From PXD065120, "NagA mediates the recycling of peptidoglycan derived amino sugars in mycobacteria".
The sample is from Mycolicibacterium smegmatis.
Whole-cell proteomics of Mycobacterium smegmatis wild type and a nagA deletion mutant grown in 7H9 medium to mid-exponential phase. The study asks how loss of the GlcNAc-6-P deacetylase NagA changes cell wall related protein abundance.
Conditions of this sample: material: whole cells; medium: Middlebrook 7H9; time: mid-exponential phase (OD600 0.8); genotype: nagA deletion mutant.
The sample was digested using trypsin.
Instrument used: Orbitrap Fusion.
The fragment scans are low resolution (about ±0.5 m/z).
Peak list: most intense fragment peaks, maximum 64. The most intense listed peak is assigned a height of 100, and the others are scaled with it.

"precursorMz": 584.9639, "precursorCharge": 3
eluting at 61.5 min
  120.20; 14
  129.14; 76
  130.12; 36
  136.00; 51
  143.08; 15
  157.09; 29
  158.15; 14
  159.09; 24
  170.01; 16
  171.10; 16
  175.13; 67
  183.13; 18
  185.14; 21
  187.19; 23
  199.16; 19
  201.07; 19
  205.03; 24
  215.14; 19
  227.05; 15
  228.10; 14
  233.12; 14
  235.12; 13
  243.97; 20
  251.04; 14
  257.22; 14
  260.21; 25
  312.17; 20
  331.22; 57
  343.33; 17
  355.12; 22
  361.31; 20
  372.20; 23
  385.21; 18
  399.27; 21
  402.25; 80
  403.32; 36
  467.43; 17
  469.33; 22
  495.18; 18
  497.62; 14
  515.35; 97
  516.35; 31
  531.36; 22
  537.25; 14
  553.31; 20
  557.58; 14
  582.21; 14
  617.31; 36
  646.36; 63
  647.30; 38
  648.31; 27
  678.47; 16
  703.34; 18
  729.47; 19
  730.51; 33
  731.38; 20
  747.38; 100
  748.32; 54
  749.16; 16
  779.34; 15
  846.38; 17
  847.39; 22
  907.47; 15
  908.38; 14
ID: MKFEQDQVTMLAGVR
Assignment confidence: high
Elemental formula: C75H125N21O23S2 | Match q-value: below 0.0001
Peaks accounted for:
  120.20; 14 immonium F
  129.14; 76 n/a
  130.12; 36 n/a
  136.00; 51 n/a
  143.08; 15 n/a
  157.09; 29 y1-H2O
  158.15; 14 n/a
  159.09; 24 n/a
  170.01; 16 n/a
  171.10; 16 n/a
  175.13; 67 y1
  183.13; 18 n/a
  185.14; 21 n/a
  187.19; 23 n/a
  199.16; 19 n/a
  201.07; 19 n/a
  205.03; 24 n/a
  215.14; 19 n/a
  227.05; 15 n/a
  228.10; 14 n/a
  233.12; 14 n/a
  235.12; 13 n/a
  243.97; 20 n/a
  251.04; 14 n/a
  257.22; 14 n/a
  260.21; 25 b2
  312.17; 20 n/a
  331.22; 57 y3
  343.33; 17 n/a
  355.12; 22 n/a
  361.31; 20 n/a
  372.20; 23 n/a
  385.21; 18 y4-NH3
  399.27; 21 n/a
  402.25; 80 y4
  403.32; 36 n/a
  467.43; 17 n/a
  469.33; 22 n/a
  495.18; 18 n/a
  497.62; 14 n/a
  515.35; 97 y5
  516.35; 31 y5 isotope
  531.36; 22 n/a
  537.25; 14 n/a
  553.31; 20 n/a
  557.58; 14 n/a
  582.21; 14 n/a
  617.31; 36 n/a
  646.36; 63 y6
  647.30; 38 n/a
  648.31; 27 n/a
  678.47; 16 n/a
  703.34; 18 n/a
  729.47; 19 n/a
  730.51; 33 n/a
  731.38; 20 n/a
  747.38; 100 y7 or y13^2+
  748.32; 54 n/a
  749.16; 16 n/a
  779.34; 15 b6
  846.38; 17 n/a
  847.39; 22 n/a
  907.47; 15 b7
  908.38; 14 n/a